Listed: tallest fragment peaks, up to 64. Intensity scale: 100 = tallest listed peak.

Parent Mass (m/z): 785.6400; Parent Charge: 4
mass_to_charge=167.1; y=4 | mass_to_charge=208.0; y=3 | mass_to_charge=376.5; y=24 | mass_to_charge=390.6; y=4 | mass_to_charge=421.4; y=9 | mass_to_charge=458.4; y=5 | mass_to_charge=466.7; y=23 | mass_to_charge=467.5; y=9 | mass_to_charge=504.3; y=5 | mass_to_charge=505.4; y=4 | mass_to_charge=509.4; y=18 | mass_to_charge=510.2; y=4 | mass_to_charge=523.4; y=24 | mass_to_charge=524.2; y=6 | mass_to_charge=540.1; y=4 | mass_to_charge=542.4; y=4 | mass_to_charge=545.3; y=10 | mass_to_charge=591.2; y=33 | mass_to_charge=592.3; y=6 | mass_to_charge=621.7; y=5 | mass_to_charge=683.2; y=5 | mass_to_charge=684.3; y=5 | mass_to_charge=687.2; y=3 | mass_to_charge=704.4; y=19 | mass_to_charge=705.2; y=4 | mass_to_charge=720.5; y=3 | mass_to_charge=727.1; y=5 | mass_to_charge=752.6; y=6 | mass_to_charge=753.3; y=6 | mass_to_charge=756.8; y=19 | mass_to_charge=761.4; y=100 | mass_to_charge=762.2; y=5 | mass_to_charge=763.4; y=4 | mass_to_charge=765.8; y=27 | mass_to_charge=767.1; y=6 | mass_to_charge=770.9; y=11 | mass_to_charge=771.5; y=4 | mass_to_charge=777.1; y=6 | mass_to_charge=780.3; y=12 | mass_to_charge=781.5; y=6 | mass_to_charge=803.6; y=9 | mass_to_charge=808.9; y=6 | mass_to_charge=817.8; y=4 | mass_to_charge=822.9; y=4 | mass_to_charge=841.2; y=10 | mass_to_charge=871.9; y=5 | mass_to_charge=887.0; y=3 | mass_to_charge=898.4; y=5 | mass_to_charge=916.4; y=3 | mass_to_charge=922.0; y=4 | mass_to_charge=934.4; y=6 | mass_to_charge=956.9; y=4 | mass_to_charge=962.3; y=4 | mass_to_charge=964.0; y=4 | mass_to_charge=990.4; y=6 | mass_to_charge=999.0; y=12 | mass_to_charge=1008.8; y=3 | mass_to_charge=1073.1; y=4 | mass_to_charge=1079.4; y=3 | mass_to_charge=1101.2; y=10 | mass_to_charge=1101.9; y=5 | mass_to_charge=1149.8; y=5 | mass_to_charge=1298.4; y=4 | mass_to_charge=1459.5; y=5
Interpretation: (+229.16)-EGSGRFS(+79.97)LPGATC(+57.02)LQGEGQGHLSQK(+229.16)
Conf.: moderate, 75%
Runners-up: (+229.16)-EGS(+79.97)GRFSLPGATC(+57.02)LQGEGQGHLSQK(+229.16), very weak, 25%
The fragments leave the site open.
Protein's organism: Homo sapiens
Neutral mass: 3138.531 Da
Matched peaks (first sequence):
- 421.4: y5 2+
- 466.7: b7-H3PO4 2+
- 504.3: y2
- 523.4: b8-H3PO4 2+
- 591.2: y3
- 592.3: y3 isotope
- 704.4: y4
- 705.2: y4 isotope
- 761.4: p-H3PO4 4+
- 780.3: b21-H3PO4 3+
- 822.9: b14-H3PO4 2+
- 841.2: y5
- 871.9: b14 2+
- 898.4: y6
- 999.0: y17 2+
- 1101.2: b20-H3PO4 2+

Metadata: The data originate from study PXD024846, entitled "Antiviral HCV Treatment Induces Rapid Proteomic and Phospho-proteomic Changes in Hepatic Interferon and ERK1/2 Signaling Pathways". Source species: Homo sapiens. The sample: material: liver biopsy; clinical group: chronic hepatitis C virus infection; treatment: before and after direct-acting antiviral therapy mixed in TMT plex. The measurements were made on Orbitrap Fusion. Low-resolution MS/MS; allow 0.5 m/z on fragment masses.